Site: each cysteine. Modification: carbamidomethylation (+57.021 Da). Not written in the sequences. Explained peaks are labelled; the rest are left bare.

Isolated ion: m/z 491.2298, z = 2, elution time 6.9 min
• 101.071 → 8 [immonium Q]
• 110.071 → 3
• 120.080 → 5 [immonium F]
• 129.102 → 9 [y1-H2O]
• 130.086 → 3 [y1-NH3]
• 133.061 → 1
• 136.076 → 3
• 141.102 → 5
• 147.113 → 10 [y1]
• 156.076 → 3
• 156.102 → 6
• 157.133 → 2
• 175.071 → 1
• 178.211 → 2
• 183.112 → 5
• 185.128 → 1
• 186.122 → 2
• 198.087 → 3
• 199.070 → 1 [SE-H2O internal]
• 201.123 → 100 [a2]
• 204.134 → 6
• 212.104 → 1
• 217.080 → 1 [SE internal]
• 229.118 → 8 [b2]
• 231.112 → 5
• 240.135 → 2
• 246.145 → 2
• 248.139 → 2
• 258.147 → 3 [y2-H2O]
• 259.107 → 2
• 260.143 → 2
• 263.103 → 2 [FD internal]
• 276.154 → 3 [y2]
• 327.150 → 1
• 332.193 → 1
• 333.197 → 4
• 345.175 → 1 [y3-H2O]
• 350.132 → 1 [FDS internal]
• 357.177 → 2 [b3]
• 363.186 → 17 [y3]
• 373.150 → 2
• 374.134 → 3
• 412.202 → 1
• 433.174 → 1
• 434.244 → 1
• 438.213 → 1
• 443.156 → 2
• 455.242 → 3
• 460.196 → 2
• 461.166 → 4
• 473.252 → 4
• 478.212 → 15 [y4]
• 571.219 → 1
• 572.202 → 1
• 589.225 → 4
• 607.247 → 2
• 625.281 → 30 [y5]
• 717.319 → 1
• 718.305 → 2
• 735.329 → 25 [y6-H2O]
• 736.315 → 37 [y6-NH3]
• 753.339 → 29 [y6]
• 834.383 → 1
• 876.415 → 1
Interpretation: DIQFDSEK 0.99
Modified residues: none
Chemical formula: C42H64N10O17
Monoisotopic mass: 980.4451 Da
Share of listed intensity explained: 75%
Bond coverage: 6 of 7
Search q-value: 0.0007
Order not shown by the fragments: D1-I2

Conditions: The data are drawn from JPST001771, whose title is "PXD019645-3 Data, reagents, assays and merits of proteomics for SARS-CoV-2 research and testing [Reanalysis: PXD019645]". Sample details: material: cells. Proteins were cut into peptides with trypsin. Spectra were acquired on Orbitrap Fusion Lumos.